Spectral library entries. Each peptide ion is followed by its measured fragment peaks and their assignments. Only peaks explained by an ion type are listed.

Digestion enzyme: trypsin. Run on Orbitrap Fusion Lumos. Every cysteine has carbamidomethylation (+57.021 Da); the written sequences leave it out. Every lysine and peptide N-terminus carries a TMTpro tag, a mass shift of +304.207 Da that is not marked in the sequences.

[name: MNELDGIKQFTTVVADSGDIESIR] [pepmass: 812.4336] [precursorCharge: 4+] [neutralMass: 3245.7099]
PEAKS
120.080 / 13 imm(F) | 175.119 / 9 y1 | 201.123 / 6 internal TV | 286.139 / 8 internal LDG |
305.213 / 12 cleaved tag | 375.234 / 16 y3 | 436.253 / 13 b1 | 504.275 / 15 y4 |
550.296 / 17 b2 | 561.366 / 36 internal KQ | 603.414 / 14 internal GIK | 617.360 / 38 y5 |
651.349 / 6 a3 | 679.339 / 80 b3 | 718.440 / 14 internal DGIK | 732.386 / 12 y6 |
746.427 / 9 b8-H2O(2+) | 755.432 / 100 b8(2+) | 789.408 / 31 y7 | 792.419 / 23 b4 |
819.461 / 79 b9(2+) | 876.440 / 55 y8 | 892.994 / 24 b10(2+) | 907.450 / 34 b5 |
943.524 / 11 b11(2+) | 964.471 / 70 b6 | 985.036 / 37 b12-H2O(2+) | 991.467 / 62 y9 |
994.042 / 16 b12(2+) | 1034.570 / 8 b13-H2O(2+) | 1043.574 / 8 b13(2+) | 1044.493 / 7 y10-H2O |
1062.503 / 81 y10 | 1077.557 / 10 b7 | 1161.572 / 61 y11 | 1260.637 / 8 y12 |
1361.685 / 6 y13 | 1362.696 / 6 y13 iso1 | 1462.739 / 7 y14
Probability correct: 0.99

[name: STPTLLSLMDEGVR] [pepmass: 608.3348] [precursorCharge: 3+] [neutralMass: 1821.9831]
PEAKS
173.128 / 8 internal LS-CO | 175.119 / 15 y1 | 201.123 / 7 internal LS | 245.077 / 3 internal DE |
302.098 / 6 internal DEG | 305.214 / 6 cleaved tag | 331.208 / 27 y3 | 392.246 / 14 b1 |
460.251 / 51 y4 | 465.300 / 6 a2 | 475.284 / 15 b2-H2O | 493.294 / 67 b2 |
575.278 / 41 y5 | 673.384 / 87 b4-H2O | 691.394 / 100 b4 | 706.318 / 71 y6 |
776.482 / 12 a5 | 786.469 / 11 b5-H2O | 804.478 / 63 b5 | 819.402 / 39 y7 |
888.423 / 6 y8-H2O | 906.434 / 96 y8 | 917.563 / 4 b6 | 986.584 / 18 b7-H2O |
1001.512 / 6 y9-H2O | 1019.518 / 36 y9 | 1132.598 / 6 y10
Probability correct: 0.99